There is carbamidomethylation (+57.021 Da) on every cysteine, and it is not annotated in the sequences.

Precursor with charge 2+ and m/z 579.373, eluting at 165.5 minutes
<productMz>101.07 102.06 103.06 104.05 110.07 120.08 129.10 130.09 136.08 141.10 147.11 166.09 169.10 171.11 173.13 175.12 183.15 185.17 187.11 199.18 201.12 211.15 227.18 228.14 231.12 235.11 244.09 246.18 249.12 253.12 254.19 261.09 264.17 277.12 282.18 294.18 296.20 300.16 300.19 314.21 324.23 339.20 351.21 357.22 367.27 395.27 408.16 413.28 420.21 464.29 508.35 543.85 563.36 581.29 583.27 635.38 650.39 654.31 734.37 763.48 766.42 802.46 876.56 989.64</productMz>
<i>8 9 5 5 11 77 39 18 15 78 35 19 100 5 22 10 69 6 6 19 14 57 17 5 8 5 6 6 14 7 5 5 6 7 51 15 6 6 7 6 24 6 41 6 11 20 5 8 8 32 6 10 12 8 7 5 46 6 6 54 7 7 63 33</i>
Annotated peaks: Imm-F at 120.08 | y1-H2O at 129.10 | y1-NH3 at 130.09 | a2 at 141.10 | y1 at 147.11 | b2 at 169.10 | LG internal at 171.11 | LS-CO internal at 173.13 | PL-CO internal at 183.15 | SV internal at 187.11 | LL-CO internal at 199.18 | LS internal at 201.12 | PL internal at 211.15 | LL internal at 227.18 | a3 at 254.19 | b3-H2O at 264.17 | b3 at 282.18 | y2 at 294.18 | LLS-H2O internal at 296.20 | LSV internal at 300.19 | LLS internal at 314.21 | PLL internal at 324.23 | y3 at 351.21 | a4 at 367.27 | b4 at 395.27 | LLSV internal at 413.28 | y4 at 464.29 | b5 at 508.35 | y10++ at 543.85 | y5 at 563.36 | y6 at 650.39 | y7 at 763.48 | y8 at 876.56 | y9 at 989.64
Possible sequences:
1) APLLLSVLGFK, 0.99
Calculated monoisotopic mass: 1156.7220 Da
Bonds covered: 10 of 10
Observed mass: 1156.731 Da
Stretches of unproven order: none

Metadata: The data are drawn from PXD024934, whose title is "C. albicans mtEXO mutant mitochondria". organism=Candida albicans. Conditions of this sample: material: isolated mitochondria; extract: FASP trypsin digest. Proteolysis: trypsin. Data were collected with HCD fragmentation on LTQ Orbitrap Elite.